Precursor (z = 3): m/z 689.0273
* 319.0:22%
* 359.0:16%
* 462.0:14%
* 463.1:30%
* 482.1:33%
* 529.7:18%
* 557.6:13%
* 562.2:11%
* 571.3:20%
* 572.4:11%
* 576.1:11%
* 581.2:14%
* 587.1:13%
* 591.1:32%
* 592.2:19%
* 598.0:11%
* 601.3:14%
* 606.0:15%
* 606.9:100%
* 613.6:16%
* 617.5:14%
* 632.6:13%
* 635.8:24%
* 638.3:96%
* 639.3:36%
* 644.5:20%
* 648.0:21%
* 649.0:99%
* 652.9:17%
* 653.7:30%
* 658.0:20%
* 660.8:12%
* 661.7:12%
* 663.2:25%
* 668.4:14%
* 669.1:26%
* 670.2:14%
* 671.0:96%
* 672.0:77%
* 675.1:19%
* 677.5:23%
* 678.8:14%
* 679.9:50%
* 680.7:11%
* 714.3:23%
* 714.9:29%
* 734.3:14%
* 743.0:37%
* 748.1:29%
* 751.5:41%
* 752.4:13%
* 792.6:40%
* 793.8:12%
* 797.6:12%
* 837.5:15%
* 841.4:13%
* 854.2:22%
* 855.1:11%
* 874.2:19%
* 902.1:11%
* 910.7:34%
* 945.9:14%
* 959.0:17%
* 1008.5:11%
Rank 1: NMIIVPEM[+15.9949]IGSLIGVYN[+0.9840]GK
Probability: 95%
Alternatives: none found
Modifications: oxidation on M8 and deamidation on N17
Chemical formula: C92H153N21O28S2
Precursor mass error: -1.7 ppm
Explained intensity: 41%
Observed mass: 2064.060 Da
Order not shown by the fragments: N1-M2, I4-V5, E7-I9, N17-K19
Fragment annotation: 319.0 [y_3]; 359.0 [b_3]; 482.1 [y_4]; 557.6 [b_10 2+]; 571.3 [b_5]; 581.2 [y_5]; 601.3 [b_11 2+]; 638.3 [y_6]; 639.3 [y_6 iso1]; 649.0 [b_12-H2O 2+]; 658.0 [b_12 2+]; 668.4 [b_6]; 714.3 [b_13 2+]; 743.0 [b_14 2+]; 748.1 [y_14 2+]; 751.5 [y_7]; 752.4 [y_7 iso1]; 792.6 [b_15 2+]; 854.2 [y_16 2+]; 874.2 [b_16 2+]; 910.7 [y_17 2+]; 1008.5 [y_10]

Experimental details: Protease: trypsin. Note that fragmentation was by CID. Expect fragment mass errors of up to 0.5 m/z.